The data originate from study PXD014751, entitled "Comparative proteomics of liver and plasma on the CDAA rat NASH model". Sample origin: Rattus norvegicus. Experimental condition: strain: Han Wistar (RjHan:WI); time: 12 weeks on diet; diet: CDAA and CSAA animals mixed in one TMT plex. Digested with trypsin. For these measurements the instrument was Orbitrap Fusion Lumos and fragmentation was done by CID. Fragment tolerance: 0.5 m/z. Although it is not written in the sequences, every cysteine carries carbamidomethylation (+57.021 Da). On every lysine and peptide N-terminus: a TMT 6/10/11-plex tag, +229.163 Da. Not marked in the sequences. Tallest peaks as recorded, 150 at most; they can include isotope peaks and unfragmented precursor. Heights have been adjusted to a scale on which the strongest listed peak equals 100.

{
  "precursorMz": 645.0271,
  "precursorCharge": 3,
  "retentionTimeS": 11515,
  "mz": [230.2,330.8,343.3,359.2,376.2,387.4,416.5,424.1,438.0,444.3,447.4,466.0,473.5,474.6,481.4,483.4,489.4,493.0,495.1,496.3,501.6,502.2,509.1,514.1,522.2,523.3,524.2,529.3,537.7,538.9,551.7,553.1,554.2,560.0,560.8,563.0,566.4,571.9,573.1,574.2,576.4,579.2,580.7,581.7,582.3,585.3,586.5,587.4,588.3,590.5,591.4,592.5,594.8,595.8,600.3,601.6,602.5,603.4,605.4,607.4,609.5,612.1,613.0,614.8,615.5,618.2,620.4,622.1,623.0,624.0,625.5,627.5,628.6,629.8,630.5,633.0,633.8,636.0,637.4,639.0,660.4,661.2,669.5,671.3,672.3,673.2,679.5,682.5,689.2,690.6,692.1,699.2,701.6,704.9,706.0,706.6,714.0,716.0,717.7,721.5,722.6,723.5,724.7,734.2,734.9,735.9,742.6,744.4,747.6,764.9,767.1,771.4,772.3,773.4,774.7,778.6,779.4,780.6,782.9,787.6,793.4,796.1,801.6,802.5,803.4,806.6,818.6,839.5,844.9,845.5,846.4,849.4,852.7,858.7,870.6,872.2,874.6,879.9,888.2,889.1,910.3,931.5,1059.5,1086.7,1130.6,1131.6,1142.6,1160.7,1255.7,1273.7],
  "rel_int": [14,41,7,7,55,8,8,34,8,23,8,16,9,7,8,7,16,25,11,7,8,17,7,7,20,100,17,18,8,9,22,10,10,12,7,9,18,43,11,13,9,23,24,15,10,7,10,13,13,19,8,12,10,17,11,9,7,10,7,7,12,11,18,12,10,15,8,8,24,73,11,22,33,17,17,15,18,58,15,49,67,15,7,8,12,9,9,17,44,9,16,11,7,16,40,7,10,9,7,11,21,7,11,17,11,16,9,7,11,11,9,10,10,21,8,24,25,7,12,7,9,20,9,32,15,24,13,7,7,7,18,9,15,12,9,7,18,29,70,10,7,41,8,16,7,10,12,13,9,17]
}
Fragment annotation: y2 (523.3) | y3 (660.4) | y1 (376.2) | precursor-18^3 (639.0) | b3 (689.2) | b7-18^2 (571.9) | y3^2 (330.8) | b5 (931.5) | b9^2 (706.0) | b8-18^2 (628.6) | b4 (802.5) | b10^2 (779.4) | y8^2 (623.0) | y4 (773.4) | y10^2 (796.1) | y5 (874.6) | b2 (529.3) | y7^2 (566.4) | y2 13C (524.2) | b8 (1273.7) | y3 13C (661.2) | b8^2 (637.4) | b4 13C (803.4) | b7 (1160.7) | y7 (1131.6) | y5^2 (438.0) | b6 (1059.5) | b1 (343.3) | y1-17 (359.2)
Sequence: LWCIEQTLHFK - very strong, 99%
PTMs: only the fixed ones
Chemical formula: C85[13C]8H143N19[15N]2O21S
Theoretical neutral mass: 1932.0697 Da
Precursor error: -5.3 ppm
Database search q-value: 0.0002
Protein match: Adenosylhomocysteinase (Ahcy, P10760)
Protein positions: 111-121
Organism: Rattus norvegicus
Cleavage: one end was not made by the enzyme